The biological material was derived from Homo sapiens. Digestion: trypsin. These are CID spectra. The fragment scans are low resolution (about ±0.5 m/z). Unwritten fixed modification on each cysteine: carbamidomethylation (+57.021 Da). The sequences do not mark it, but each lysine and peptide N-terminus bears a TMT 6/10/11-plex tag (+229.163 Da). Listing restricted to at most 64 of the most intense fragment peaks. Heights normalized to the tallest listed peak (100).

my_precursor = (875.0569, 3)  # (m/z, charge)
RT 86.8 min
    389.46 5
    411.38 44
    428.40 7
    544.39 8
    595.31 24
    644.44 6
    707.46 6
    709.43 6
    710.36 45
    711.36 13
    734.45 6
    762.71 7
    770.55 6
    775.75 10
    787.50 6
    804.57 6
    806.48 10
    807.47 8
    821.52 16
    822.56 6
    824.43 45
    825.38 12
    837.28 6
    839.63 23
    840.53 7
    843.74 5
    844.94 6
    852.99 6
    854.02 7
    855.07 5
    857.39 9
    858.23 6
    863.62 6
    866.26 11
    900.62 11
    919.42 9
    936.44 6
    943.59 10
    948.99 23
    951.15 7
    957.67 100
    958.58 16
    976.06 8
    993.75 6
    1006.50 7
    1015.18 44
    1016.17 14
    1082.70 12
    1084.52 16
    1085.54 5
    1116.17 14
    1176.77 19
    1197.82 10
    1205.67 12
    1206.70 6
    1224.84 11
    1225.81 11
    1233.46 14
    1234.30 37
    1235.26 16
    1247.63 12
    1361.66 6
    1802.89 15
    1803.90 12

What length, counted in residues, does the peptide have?
It contains 18 residues.

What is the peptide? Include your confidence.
{"YSDDNPYYNYYDTYERPR": "99%"}

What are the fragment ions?
957.67 [y14++] | 824.43 [b5+] | 710.36 [b4+] | 1015.18 [y15++] | 411.38 [y6++] | 595.31 [b3+] | 1176.77 [b16++] | 821.52 [y6+] | 1084.52 [b7+] | 1802.89 [b12+] | 1116.17 [y17++] | 711.36 [b4+ 13C] | 1247.63 [b8+] | 825.38 [b5+ 13C] | 1803.90 [b12+ 13C] | 1224.84 [b17++] | 900.62 [y13++] | 806.48 [b5-H2O+] | 943.59 [b13-H2O++] | 919.42 [y7-NH3+] | 428.40 [y3+] | 770.55 [y11++] | 822.56 [y6+ 13C] | 1361.66 [b9+] | 936.44 [y7+] | 1085.54 [b7+ 13C]

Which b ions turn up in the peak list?
b3, b4, b5, b7, b8, b9, b12, b16 and b17.

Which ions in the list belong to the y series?
y3, y6, y7, y11, y13, y14, y15 and y17.

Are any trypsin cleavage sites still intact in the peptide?
There are none.